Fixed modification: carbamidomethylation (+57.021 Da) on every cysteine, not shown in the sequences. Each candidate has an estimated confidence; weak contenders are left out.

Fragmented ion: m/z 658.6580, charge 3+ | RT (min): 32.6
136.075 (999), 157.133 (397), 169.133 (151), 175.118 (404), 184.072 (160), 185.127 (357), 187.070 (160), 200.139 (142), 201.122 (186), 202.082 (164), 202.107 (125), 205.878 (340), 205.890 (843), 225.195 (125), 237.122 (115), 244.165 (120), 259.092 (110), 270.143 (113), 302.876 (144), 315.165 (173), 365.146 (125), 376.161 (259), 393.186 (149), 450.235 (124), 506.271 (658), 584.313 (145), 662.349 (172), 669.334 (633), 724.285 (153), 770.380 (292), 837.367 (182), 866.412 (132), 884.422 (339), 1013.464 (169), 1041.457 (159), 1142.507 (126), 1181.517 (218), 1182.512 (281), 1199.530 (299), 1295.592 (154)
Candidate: ALYSNILGEENTYLW[Dioxidation]R
Confidence: 0.90
Not ruled out: none close
Molecular formula: C89H132N22O29
Precursor error: -0.4 ppm
Explained intensity: 69%
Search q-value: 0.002
Source protein: Solute carrier family 25 member 3 (Slc25a3, Q8VEM8)
Species: Mus musculus
Measured neutral mass: 1972.952 Da
Order taken from the database: A1-L2, Y3-I6
Interpreted peaks:
  136.08 imm Y
  157.13 a2
  175.12 y1
  184.07 int SN-H2O
  185.13 b2
  187.07 int GE
  202.08 int SN
  259.09 int EE
  315.17 int SNI
  365.15 int YSN
  376.16 y2-NH3
  393.19 y2
  506.27 y3
  662.35 b6
  669.33 y4
  770.38 y5
  866.41 y6-H2O
  884.42 y6
  1013.46 y7
  1142.51 y8
  1181.52 y9-H2O
  1182.51 y9-NH3
  1199.53 y9
  1295.59 y10-NH3

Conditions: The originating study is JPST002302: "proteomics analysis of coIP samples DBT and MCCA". Source species: Mus musculus. Conditions of this sample: genotype: wild type; treatment: anti-MCCA antibody pull-down. The digesting enzyme was trypsin. These are HCD spectra acquired on Q Exactive.